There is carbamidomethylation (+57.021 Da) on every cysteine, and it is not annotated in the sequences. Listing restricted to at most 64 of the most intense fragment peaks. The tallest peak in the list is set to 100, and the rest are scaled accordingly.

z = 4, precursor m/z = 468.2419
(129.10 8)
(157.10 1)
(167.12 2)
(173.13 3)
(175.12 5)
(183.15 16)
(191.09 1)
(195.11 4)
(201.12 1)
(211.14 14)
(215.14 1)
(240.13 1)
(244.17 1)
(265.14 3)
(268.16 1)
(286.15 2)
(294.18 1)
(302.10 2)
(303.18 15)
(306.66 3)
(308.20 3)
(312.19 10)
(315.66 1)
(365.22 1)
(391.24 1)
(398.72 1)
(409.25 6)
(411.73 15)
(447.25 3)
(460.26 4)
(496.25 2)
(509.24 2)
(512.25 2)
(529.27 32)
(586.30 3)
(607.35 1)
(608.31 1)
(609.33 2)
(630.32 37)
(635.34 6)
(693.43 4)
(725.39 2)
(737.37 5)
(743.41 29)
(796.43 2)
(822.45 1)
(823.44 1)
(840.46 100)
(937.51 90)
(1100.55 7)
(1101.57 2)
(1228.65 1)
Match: GVADDIAKPGAHELGYTR 0.90
Modified residues: none | Precursor mass error: +0.2 ppm | Matched intensity: 6% | Bonds covered: 6 of 17 | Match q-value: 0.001 | Protein match: Thermostable monoacylglycerol lipase (SRIMR7_30395, A0ABY3Z827) | Location: 142-159 | Organism: Streptomyces rimosus | Residues whose order the peaks leave open: G1-V2, A3-A7, P9-E13, G15-T17
Interpreted peaks: y1 at 175.12 | y4 at 496.25 | y5 at 609.33 | y10 at 1100.55 | y11 at 1228.65 | b2 at 157.10 | a2 at 129.10

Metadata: Material from Streptomyces rimosus subsp. rimosus was analysed. Sample details: material: cells. Protease for the digest: trypsin. Recorded on Q Exactive HF. These are deconvoluted peaks, so an ion of higher charge, the precursor included, can appear at its 1+ m/z.